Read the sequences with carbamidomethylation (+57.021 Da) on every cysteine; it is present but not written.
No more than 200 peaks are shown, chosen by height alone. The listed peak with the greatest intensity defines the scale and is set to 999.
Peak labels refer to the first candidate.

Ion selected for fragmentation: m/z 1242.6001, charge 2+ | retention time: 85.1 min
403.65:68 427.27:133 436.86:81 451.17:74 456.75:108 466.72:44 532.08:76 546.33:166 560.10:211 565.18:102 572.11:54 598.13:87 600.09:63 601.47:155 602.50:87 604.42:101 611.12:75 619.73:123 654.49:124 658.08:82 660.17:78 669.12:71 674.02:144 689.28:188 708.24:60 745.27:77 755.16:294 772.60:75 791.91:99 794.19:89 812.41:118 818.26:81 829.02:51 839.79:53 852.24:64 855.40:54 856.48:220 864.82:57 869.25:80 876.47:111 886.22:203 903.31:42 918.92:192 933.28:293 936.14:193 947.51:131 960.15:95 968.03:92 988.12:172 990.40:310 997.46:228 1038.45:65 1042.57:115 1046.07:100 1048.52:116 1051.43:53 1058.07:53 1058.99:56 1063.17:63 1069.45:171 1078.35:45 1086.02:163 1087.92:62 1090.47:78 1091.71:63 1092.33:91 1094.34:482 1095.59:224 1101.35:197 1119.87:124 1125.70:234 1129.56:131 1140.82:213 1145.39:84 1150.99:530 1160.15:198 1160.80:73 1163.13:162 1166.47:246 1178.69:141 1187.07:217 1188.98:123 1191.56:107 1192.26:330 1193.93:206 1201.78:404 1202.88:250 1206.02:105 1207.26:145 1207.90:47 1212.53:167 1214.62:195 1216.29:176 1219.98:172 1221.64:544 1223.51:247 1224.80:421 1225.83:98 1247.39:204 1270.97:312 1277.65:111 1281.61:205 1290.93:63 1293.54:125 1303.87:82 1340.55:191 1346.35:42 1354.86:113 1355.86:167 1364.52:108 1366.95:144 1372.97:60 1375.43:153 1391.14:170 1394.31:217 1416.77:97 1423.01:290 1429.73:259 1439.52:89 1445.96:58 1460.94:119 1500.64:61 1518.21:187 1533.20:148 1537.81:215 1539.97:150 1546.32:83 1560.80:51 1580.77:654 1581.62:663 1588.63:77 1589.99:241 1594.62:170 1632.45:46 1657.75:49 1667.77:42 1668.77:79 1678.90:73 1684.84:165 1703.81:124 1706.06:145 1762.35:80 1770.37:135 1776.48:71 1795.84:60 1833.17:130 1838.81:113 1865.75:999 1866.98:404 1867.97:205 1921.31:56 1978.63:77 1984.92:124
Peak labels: y5 (560.10) | y6 (689.28) | y7 (818.26) | y8 (947.51) | y9 (1094.34) | y10^2 (604.42) | y13 (1580.77) | y14 (1667.77) | y16 (1865.75) | y17^2 (990.40) | b11 (1277.65) | b13 (1537.81) | b15 (1795.84) | b8-18 (886.22) | y13 iso1 (1581.62)
Best match: NLYDLPTSPEFLFEEESAVQR
Chance of being right: 90%
Modifications: none
Formula: C112H166N26O38
Theoretical neutral mass: 2483.1856 Da
Mass error: +0.0 ppm
Matched intensity: 19%
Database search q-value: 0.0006

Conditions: Only two runs are present: one labelled as a control and one labelled 'PDSSalt', probably a salt treatment or a different sample type. The peptides result from digestion with trypsin. How were the ions fragmented? By CID. Low-resolution MS/MS; allow 0.5 m/z on fragment masses.